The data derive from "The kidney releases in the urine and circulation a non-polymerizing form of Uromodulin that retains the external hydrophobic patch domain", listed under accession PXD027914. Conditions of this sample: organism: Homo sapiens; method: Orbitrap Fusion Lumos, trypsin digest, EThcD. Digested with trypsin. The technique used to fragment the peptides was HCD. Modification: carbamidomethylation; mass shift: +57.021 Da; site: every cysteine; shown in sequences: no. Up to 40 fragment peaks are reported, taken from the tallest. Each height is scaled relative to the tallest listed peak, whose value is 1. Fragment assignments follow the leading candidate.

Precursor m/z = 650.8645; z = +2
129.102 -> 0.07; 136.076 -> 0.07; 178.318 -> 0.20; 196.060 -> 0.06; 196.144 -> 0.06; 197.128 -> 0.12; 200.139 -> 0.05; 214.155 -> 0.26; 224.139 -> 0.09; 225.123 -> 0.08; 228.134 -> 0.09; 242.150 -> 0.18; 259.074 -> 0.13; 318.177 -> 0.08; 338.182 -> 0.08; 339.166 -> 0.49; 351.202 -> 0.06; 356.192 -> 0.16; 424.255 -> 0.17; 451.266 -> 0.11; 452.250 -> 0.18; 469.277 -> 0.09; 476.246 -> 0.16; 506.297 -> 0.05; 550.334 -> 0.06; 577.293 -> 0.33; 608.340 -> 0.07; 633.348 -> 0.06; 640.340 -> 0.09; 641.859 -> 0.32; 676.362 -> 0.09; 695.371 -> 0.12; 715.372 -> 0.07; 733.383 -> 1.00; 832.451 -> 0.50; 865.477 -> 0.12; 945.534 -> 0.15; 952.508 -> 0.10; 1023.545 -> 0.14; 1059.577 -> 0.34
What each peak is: y3 +NGK at 318.18 | y5 +GT at 476.25 | y6 +T at 577.29 | y7 +V at 676.36 | y8 +G at 733.38 | y9 +V at 832.45 | y10 +L at 945.53 | y11 +N at 1059.58 | b2 +QL at 242.15 | b3 +N at 356.19 | b4 +L at 469.28 | y1-H2O at 129.10 | y8-H2O at 715.37 | b2-H2O at 224.14 | b2-NH3 at 225.12 | b3-H2O at 338.18 | b3-NH3 at 339.17 | b4-H2O at 451.27 | b4-NH3 at 452.25 | b5-H2O at 550.33 | b6-NH3 at 608.34 | b9-NH3 at 865.48 | a2 at 214.16 | parent-H2O²⁺ at 641.86 | internal LN-CO at 200.14 | internal LN at 228.13
Rank 1: QLNLVGVTGTNGK
Match probability: 0.99
Theoretical neutral mass: 1299.7147 Da; Precursor mass error: -0.2 ppm; Precursor neutral mass: 1299.714 Da; Order not fixed by the main ion series: Q1-L2, G9-T10, N11-K13